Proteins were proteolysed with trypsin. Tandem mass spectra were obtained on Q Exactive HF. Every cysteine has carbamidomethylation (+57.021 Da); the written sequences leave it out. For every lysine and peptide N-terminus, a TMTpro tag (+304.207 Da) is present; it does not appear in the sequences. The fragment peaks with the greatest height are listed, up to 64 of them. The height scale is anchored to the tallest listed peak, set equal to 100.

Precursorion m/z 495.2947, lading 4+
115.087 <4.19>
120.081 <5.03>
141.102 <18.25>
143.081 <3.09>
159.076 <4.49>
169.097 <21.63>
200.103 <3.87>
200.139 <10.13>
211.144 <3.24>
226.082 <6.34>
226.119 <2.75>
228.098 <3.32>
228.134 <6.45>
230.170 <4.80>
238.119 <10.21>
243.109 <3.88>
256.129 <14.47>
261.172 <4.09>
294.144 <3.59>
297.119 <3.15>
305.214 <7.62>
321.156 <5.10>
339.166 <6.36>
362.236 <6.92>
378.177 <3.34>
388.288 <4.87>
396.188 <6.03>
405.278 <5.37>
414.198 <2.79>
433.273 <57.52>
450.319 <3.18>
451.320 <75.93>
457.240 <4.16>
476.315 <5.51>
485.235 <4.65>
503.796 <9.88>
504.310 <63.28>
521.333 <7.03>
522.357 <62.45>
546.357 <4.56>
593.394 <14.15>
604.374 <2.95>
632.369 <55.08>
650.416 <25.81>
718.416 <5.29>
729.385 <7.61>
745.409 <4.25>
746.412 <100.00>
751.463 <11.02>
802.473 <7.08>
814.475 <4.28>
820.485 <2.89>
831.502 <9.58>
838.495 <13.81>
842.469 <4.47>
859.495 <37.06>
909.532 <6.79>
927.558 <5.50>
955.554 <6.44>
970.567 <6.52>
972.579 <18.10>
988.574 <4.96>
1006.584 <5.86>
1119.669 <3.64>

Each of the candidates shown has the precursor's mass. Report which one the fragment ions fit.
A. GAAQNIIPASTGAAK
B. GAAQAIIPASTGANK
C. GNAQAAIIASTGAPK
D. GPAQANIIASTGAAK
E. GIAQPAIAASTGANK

The answer is A, GAAQNIIPASTGAAK.

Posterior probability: 99%
Peak labels: 451.320: y1 +K, 522.357: y2 +A, 593.394: y3 +A, 650.416: y4 +G, 751.463: y5 +T, 838.495: y6 +S, 909.532: y7 +A, 1006.584: y8 +P, 503.796: y8++, 1119.669: y9 +I, 362.236: b1 +G, 433.273: b2 +A, 504.310: b3 +A, 632.369: b4 +Q, 746.412: b5 +N, 859.495: b6 +I, 972.579: b7 +I, 820.485: y6-H2O, 988.574: y8-H2O, 729.385: b5-NH3, 842.469: b6-NH3, 955.554: b7-NH3, 405.278: a2, 476.315: a3, 604.374: a4, 718.416: a5, 831.502: a6, 115.087: internal-AA-CO, 141.102: internal-PA-CO, 143.081: internal-AA, 159.076: internal-AS, 169.097: internal-PA, 200.103: internal-AQ, 200.139: internal-NI-CO, 211.144: internal-IP, 228.134: internal-NI, 238.119: internal-PAS-H2O, 243.109: internal-QN, 256.129: internal-PAS, 414.198: internal-PASTG, 485.235: internal-PASTGA, 305.214: tag ion